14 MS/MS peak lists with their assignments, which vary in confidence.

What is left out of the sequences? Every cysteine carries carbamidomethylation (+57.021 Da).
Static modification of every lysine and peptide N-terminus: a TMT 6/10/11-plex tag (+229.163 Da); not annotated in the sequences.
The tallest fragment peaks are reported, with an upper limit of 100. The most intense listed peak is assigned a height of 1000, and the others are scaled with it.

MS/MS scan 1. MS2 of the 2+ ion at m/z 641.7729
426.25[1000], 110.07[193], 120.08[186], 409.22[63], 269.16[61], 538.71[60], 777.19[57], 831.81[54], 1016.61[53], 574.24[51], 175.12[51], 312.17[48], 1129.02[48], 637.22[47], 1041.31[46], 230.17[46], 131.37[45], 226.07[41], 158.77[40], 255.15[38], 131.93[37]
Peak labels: no assignments
Top hit: no reliable match
Measured neutral mass: 1281.531 Da

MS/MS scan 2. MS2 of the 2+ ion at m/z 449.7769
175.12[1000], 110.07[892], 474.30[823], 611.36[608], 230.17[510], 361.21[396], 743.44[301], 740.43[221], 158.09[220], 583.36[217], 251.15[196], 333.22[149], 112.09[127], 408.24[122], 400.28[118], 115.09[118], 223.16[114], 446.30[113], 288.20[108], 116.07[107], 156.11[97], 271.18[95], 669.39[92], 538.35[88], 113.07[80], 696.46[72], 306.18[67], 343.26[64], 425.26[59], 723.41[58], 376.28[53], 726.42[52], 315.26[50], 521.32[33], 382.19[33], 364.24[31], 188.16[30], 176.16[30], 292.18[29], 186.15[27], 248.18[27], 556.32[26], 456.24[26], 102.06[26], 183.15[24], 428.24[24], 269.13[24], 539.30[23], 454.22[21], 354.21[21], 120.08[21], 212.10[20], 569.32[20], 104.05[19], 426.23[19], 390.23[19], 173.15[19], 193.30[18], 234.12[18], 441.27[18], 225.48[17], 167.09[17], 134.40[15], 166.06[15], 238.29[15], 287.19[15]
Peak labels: no assignments
Top hit: no peptide assigned
Measured neutral mass: 897.539 Da

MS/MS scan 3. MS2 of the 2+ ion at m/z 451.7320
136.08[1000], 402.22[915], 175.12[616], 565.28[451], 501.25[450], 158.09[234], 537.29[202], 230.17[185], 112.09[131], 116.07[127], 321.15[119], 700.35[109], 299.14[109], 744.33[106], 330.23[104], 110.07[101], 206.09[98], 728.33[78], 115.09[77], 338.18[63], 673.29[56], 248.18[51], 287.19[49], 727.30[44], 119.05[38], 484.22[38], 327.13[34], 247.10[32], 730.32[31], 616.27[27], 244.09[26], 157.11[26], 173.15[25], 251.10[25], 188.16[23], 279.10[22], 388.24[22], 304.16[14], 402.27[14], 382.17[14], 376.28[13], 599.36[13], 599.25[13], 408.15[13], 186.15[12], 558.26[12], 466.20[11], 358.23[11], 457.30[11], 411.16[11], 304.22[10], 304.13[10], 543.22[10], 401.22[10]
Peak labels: no assignments
Top hit: no peptide assigned
Measured neutral mass: 901.449 Da

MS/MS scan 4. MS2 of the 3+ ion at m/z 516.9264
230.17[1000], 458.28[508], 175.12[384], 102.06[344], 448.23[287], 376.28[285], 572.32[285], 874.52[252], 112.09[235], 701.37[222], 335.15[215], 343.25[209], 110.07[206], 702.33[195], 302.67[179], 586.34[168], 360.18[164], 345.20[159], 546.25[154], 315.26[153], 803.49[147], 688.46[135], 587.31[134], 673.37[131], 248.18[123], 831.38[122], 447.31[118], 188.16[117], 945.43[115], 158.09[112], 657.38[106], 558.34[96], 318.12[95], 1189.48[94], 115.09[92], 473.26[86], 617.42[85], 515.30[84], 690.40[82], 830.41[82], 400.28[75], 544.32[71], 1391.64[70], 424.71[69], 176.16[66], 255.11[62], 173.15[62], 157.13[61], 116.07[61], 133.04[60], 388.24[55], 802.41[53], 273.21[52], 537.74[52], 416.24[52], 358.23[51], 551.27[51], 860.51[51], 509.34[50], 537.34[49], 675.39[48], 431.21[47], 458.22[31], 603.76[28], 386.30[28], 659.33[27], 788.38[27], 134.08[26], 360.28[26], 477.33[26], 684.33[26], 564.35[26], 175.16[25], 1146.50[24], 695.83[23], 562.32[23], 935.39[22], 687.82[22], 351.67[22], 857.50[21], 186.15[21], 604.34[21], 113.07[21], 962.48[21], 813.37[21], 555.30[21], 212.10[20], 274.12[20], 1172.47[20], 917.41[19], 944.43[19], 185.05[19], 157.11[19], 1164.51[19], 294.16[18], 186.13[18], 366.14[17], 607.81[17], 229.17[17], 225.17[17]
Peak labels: 175.12 [y1], 335.15 [y2], 448.23 [y3], 604.34 [y4], 302.67 [y4^2+], 360.18 [y5^2+], 424.71 [y6^2+], 546.25 [y8^2+], 603.76 [y9^2+], 343.25 [b1], 458.28 [b2], 572.32 [b3], 701.37 [b4], 830.41 [b5], 945.43 [b6], 551.27 [b7^2+], 607.81 [b8^2+], 157.11 [y1-H2O], 158.09 [y1-NH3], 318.12 [y2-NH3], 431.21 [y3-NH3], 587.31 [y4-NH3], 294.16 [y4-NH3^2+], 702.33 [y5-NH3], 351.67 [y5-NH3^2+], 831.38 [y6-NH3], 537.74 [y8-NH3^2+], 1189.48 [y9-NH3], 555.30 [b3-NH3], 684.33 [b4-NH3], 315.26 [a1], 673.37 [a4], 802.41 [a5], 274.12 [internal-LC], 102.06 [imm(E)], 112.09 [imm(R-NH3)], 133.04 [imm(C(cam))], 230.17 [tag ion]
Top hit: LDNEEDRLCR
Confidence: secure
Other contenders: none found
Mass error: +0.6 ppm
Share of listed intensity explained: 60%
From protein: G protein-coupled receptor kinase 3 (GRK3, P35626)
Measured neutral mass: 1547.757 Da

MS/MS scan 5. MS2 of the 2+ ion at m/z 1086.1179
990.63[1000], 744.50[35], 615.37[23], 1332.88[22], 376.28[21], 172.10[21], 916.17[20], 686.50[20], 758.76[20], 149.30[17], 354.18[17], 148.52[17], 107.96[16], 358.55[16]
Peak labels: no assignments
Top hit: unknown
Measured neutral mass: 2170.221 Da

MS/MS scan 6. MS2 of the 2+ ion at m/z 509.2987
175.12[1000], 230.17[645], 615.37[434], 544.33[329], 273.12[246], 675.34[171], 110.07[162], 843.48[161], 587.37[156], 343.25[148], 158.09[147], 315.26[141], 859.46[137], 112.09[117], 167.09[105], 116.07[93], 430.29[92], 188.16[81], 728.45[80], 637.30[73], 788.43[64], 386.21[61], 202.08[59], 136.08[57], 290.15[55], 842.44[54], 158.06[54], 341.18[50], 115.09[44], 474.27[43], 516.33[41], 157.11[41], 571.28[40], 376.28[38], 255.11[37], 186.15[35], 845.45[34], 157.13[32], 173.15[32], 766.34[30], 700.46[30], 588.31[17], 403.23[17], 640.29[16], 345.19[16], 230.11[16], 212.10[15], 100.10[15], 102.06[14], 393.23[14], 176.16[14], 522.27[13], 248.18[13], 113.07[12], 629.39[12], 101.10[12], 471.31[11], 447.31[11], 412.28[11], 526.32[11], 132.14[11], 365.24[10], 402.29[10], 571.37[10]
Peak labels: 175.12 [y1], 290.15 [y2], 403.23 [y3], 474.27 [y4], 588.31 [y5], 675.34 [y6], 343.25 [b1], 430.29 [b2], 544.33 [b3], 615.37 [b4], 728.45 [b5], 843.48 [b6], 157.11 [y1-H2O], 158.09 [y1-NH3], 273.12 [y2-NH3], 386.21 [y3-NH3], 571.28 [y5-NH3], 412.28 [b2-H2O], 526.32 [b3-H2O], 315.26 [a1], 402.29 [a2], 516.33 [a3], 587.37 [a4], 700.46 [a5], 202.08 [internal-SN], 112.09 [imm(R-NH3)], 230.17 [tag ion]
Top hit: ISNAIDR
Confidence: probable
Other contenders: none found
Mass error: +1.1 ppm
Share of listed intensity explained: 75%
From protein: Mitogen-activated protein kinase kinase kinase 4 (MAP3K4, Q9Y6R4)
Measured neutral mass: 1016.583 Da

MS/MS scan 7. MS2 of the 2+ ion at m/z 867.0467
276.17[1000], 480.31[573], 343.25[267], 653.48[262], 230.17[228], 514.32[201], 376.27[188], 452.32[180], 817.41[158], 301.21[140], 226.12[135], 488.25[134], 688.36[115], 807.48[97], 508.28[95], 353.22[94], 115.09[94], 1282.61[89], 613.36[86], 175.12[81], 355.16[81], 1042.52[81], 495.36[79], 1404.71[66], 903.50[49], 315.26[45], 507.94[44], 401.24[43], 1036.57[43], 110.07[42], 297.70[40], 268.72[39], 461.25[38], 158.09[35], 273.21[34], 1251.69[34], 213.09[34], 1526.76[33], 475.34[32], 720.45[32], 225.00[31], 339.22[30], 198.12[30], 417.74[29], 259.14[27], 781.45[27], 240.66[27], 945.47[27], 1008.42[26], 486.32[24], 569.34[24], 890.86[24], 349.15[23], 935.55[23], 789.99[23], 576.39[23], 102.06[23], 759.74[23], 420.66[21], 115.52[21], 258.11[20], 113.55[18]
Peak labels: no assignments
Top hit: no confident match
Measured neutral mass: 1732.079 Da

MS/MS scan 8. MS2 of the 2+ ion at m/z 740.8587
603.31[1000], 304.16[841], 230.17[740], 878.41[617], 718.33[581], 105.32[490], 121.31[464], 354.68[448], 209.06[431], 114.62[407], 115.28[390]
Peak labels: 304.16 [y2], 603.31 [y5], 718.33 [y6], 878.41 [b6], 230.17 [tag ion]
Top hit: EAAFDDAVEER
Confidence: uncertain
Other contenders: none found
Measured neutral mass: 1479.703 Da

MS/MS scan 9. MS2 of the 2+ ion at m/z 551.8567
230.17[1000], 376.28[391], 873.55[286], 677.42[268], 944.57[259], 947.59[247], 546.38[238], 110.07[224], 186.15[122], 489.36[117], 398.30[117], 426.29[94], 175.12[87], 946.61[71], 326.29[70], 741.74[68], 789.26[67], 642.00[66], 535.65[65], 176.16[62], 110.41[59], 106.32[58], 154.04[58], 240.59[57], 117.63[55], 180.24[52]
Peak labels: no assignments
Top hit: not identified
Measured neutral mass: 1101.699 Da

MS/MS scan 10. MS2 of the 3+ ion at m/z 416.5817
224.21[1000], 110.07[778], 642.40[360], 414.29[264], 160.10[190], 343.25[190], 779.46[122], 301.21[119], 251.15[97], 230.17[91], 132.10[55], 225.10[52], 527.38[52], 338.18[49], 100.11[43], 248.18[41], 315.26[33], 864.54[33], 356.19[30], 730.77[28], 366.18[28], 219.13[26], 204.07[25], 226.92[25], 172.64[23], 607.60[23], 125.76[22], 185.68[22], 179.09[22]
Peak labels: no assignments
Top hit: unidentified
Measured neutral mass: 1246.723 Da

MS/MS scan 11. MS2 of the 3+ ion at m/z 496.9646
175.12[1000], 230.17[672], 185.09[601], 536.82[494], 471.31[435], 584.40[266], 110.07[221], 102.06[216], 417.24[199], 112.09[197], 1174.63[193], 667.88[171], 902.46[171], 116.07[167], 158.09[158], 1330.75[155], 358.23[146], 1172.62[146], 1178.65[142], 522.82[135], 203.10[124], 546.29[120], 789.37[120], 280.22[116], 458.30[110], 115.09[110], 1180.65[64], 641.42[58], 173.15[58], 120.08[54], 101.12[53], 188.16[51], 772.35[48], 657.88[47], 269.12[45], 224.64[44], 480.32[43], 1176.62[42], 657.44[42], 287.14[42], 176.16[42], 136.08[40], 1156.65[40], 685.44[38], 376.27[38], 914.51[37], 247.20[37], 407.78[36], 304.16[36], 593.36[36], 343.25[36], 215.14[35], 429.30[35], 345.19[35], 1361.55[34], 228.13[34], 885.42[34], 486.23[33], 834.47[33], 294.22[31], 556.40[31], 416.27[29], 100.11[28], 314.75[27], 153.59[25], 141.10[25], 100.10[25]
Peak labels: 175.12 [y1], 304.16 [y2], 417.24 [y3], 546.29 [y4], 789.37 [y6], 902.46 [y7], 294.22 [b1^2+], 407.78 [b3^2+], 536.82 [b5^2+], 593.36 [b6^2+], 657.88 [b7^2+], 158.09 [y1-NH3], 287.14 [y2-NH3], 772.35 [y6-NH3], 885.42 [y7-NH3], 102.06 [imm(E)], 112.09 [imm(R-NH3)], 230.17 [tag ion]
Top hit: KLNEEIER
Confidence: probable
Other contenders: none found
Mass error: +0.4 ppm
Share of listed intensity explained: 45%
From protein: Serine/threonine-protein kinase MRCK beta (CDC42BPB, Q9Y5S2)
Measured neutral mass: 1487.872 Da

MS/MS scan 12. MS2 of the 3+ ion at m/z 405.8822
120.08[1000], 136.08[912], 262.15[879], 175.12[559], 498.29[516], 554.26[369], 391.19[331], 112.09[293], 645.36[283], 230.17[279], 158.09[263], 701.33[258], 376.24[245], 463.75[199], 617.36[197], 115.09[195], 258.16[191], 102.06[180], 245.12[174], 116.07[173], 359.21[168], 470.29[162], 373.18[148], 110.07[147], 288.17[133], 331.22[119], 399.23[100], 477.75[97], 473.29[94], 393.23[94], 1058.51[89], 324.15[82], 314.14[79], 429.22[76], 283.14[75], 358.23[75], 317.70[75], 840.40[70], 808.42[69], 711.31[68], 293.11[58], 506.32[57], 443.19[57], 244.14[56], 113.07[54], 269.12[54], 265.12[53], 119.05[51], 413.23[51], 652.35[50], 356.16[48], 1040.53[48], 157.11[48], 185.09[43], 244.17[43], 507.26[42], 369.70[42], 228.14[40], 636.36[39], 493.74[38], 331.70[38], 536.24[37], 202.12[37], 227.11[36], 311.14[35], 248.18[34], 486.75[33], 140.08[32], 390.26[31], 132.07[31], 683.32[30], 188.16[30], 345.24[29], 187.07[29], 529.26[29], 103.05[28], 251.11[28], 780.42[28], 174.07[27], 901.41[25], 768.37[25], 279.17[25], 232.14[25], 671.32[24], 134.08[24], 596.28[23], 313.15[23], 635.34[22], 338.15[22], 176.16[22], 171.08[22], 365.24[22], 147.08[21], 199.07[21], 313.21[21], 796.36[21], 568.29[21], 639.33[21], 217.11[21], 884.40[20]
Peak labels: 175.12 [y1], 262.15 [y2], 391.19 [y3], 554.26 [y4], 701.33 [y5], 429.22 [y6^2+], 359.21 [b1], 258.16 [b2^2+], 331.70 [b3^2+], 413.23 [b4^2+], 477.75 [b5^2+], 157.11 [y1-H2O], 158.09 [y1-NH3], 244.14 [y2-H2O], 245.12 [y2-NH3], 373.18 [y3-H2O], 683.32 [y5-H2O], 840.40 [y6-NH3], 498.29 [b2-NH3], 645.36 [b3-NH3], 808.42 [b4-NH3], 331.22 [a1], 265.12 [internal-YE-CO], 283.14 [internal-FY-CO], 293.11 [internal-YE], 311.14 [internal-FY], 596.28 [internal-RFYE], 102.06 [imm(E)], 112.09 [imm(R-NH3)], 120.08 [imm(F)], 136.08 [imm(Y)], 230.17 [tag ion]
Top hit: ERFYESR
Confidence: probable
Other contenders: none found
Mass error: +0.1 ppm
Share of listed intensity explained: 67%
From protein: Tyrosine-protein kinase JAK1 (JAK1, P23458)
Measured neutral mass: 1214.625 Da

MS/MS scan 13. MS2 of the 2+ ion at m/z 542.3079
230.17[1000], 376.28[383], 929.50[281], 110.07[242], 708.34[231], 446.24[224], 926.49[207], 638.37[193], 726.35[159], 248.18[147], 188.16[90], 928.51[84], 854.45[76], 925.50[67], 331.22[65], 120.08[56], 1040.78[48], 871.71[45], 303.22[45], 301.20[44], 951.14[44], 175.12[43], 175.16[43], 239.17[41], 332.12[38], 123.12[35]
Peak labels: no assignments
Top hit: no reliable match
Measured neutral mass: 1082.601 Da

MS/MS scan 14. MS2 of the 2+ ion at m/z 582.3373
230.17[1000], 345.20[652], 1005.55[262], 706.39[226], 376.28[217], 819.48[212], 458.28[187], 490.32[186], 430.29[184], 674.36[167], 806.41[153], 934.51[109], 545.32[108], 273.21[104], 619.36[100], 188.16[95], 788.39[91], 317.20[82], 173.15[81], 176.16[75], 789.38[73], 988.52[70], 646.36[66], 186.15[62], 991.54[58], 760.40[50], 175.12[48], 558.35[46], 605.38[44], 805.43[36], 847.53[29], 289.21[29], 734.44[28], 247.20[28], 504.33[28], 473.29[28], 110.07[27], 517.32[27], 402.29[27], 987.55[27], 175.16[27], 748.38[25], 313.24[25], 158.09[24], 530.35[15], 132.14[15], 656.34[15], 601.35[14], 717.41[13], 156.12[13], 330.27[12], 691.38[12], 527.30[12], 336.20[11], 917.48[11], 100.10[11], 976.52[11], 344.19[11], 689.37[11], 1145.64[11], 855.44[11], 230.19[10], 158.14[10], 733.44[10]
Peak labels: 376.28 [y1], 504.33 [y3], 619.36 [y4], 706.39 [y5], 819.48 [y6], 345.20 [b1], 458.28 [b2], 545.32 [b3], 788.39 [b6], 601.35 [y4-H2O], 689.37 [y5-NH3], 527.30 [b3-H2O], 317.20 [a1], 430.29 [a2], 517.32 [a3], 760.40 [a6], 230.17 [tag ion]
Top hit: DLSDAGK
Confidence: uncertain
Other contenders: none found
Measured neutral mass: 1162.660 Da

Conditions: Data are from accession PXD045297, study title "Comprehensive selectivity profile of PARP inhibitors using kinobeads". Sampled organism(s): Homo sapiens. Enzyme used for proteolysis: trypsin.